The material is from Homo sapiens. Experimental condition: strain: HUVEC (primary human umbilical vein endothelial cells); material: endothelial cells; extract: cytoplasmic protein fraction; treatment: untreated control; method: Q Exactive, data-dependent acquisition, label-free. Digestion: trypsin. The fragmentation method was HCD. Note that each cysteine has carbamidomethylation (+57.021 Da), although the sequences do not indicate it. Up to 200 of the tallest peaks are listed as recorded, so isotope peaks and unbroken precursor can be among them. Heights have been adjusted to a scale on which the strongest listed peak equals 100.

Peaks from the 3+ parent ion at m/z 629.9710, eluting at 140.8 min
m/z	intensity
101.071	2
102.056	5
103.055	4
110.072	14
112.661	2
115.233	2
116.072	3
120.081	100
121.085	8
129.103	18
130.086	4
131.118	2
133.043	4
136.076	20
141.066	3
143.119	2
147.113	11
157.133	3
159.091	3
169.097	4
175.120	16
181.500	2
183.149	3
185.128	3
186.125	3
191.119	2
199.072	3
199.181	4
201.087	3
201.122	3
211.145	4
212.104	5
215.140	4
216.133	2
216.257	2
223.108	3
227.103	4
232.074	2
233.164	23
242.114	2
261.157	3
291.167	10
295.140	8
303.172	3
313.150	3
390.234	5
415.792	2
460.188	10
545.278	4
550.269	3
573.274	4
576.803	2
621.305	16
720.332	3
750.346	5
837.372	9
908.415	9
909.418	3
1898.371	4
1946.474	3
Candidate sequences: {"LFPNTM[Oxidation]LFASEACVGSK": "secure"}
Precursor mass error: +0.3 ppm
Share of listed intensity explained: 66%
Bond coverage: 10 of 16
Source protein: Lysosomal acid glucosylceramidase (GBA1, P04062)
Residues: 369-385
Taxon: Homo sapiens
Precursor neutral mass: 1886.891 Da
Order not fixed by the main ion series: L1-F2, P3-M6, L7-F8, G15-S16
Peak annotations: Imm-E (102.056), Imm-F (120.081), Imm-F+i (121.085), y1-H2O (129.103), y1-NH3 (130.086), Imm-C(cam) (133.043), y1 (147.113), int(EA) (201.087), int(PN) (212.104), y2-H2O (216.133), int(AC) (232.074), a2 (233.164), b2 (261.157), y3 (291.167), int(PNT-H2O) (295.140), int(PNT) (313.150), y4 (390.234), int(PNTM[Oxidation]) (460.188), y5 (550.269), int(PNTM[Oxidation]L) (573.274), y6 (621.305), b6 (720.332), y7 (750.346), y8 (837.372), y9 (908.415), y9+i (909.418)